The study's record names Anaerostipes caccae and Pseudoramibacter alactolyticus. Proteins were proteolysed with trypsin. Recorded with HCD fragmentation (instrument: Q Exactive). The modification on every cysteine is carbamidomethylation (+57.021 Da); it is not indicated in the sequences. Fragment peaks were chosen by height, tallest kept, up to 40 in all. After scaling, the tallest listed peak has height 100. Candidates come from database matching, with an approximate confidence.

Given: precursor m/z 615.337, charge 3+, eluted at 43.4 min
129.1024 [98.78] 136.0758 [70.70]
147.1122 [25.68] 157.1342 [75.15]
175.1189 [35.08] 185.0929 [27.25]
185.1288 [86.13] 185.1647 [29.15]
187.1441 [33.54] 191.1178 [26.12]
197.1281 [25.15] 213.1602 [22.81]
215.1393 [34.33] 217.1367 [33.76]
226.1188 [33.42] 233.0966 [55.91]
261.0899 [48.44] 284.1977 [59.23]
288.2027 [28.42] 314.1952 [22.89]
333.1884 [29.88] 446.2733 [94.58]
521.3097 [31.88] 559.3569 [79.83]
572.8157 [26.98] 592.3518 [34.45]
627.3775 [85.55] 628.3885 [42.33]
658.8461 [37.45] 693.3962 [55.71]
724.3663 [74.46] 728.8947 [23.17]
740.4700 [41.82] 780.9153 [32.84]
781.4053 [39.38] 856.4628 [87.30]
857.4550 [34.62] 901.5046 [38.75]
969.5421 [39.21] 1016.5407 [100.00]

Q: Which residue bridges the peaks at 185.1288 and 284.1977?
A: The spacing comes out at 99.0689. That corresponds to valine (V), residue mass 99.0684.

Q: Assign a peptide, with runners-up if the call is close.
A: ALVIMGDKN(+0.98)DNLILSAR, probable

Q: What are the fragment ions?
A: 157.1342 (a2); 175.1189 (y1); 185.1288 (b2); 185.1647 (LV-CO internal); 213.1602 (LV internal); 284.1977 (b3); 333.1884 (y3); 446.2733 (y4); 559.3569 (y5); 572.8157 (y10²⁺); 658.8461 (y12²⁺); 724.3663 (y13²⁺); 780.9153 (y14²⁺); 901.5046 (y8); 1016.5407 (y9)

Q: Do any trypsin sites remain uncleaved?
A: The count is 1, after K8.